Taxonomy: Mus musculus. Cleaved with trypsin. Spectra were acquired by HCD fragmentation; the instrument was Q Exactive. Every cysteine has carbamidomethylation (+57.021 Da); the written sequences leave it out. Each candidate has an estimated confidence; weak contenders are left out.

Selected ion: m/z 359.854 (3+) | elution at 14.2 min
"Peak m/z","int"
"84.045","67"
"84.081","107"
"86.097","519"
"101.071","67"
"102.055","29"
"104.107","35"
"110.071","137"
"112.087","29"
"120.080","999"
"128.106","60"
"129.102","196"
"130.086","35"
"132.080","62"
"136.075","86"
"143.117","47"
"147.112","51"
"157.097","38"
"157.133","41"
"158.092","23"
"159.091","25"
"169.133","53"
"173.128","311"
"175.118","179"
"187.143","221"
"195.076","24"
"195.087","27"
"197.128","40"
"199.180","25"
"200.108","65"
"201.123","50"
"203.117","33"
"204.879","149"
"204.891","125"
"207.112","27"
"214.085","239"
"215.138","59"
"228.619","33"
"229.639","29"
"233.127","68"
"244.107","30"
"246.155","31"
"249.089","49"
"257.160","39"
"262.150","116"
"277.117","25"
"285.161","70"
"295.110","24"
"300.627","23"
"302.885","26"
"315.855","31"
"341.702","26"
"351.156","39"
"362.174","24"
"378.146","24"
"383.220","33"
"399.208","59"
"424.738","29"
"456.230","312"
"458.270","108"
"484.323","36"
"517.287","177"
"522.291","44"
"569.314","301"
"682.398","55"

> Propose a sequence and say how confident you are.
FM(ox)TLLGHSR
ID confidence: 99%

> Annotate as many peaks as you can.
86.097,immonium L/I
110.071,immonium H
112.087,immonium R-NH3
120.080,immonium F
158.092,y1-NH3
175.118,y1
187.143,int. TL-CO
195.087,int. GH
197.128,int. TL-H2O
200.108,y3++
215.138,int. TL
228.619,y4++
249.089,int. M(ox)T
262.150,y2
285.161,y5++
295.110,b2
341.702,y6++
362.174,int. M(ox)TL
378.146,b3-H2O
383.220,y7-H2O++
399.208,y3
456.230,y4
569.314,y5
682.398,y6

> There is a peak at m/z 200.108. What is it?
The peak at m/z 200.108 is y3++: the last 3 residues (HSR), charge 2+.